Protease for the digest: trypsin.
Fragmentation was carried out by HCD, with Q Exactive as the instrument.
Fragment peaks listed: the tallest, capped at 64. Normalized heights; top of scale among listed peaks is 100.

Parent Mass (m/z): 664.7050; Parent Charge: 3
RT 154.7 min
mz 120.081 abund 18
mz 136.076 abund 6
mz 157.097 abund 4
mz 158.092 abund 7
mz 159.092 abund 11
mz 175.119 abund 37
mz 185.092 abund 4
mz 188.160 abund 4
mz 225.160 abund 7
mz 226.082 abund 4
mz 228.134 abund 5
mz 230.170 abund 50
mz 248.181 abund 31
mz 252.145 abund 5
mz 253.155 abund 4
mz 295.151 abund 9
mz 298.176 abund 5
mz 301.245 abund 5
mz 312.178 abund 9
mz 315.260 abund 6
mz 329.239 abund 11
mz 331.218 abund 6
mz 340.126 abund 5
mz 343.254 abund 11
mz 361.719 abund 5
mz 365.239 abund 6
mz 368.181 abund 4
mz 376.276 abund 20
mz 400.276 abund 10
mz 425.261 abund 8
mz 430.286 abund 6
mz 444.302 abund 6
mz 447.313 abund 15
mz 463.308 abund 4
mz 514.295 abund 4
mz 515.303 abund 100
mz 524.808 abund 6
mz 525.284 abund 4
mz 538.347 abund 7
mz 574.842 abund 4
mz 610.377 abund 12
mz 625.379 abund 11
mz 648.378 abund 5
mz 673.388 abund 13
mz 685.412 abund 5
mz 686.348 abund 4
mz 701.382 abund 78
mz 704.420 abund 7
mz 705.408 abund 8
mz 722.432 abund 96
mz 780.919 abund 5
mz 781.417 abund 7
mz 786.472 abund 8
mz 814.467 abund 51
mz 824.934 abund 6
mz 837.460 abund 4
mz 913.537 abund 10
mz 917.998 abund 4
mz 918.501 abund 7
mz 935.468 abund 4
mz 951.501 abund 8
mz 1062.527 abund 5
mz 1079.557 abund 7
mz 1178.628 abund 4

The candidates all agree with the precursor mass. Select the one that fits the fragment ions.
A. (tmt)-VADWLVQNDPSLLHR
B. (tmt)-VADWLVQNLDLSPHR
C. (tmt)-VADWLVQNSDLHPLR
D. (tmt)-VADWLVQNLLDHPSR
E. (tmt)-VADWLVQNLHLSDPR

Answer: A

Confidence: 0.90
Peak annotations: 515.30 [b3+], 722.43 [y6+], 701.38 [b4+], 814.47 [b5+], 230.17 [cleaved tag], 175.12 [y1+], 673.39 [a4+], 159.09 [W immonium], 329.24 [b1+], 625.38 [y5+], 913.54 [b6+], 400.28 [b2+], 295.15 [y2-NH3+], 312.18 [y2+], 705.41 [y6-NH3+], 786.47 [a5+], 951.50 [y8+], 425.26 [y3+], 538.35 [y4+], 704.42 [y6-H2O+], 158.09 [y1-NH3+], 1079.56 [y9+], 361.72 [y6++], 228.13 [internal VQ], 1062.53 [y9-NH3+], 298.18 [internal PSL], 301.25 [a1+], 837.46 [y7+], 185.09 [internal PS], 1178.63 [y10+], 157.10 [internal PS-CO]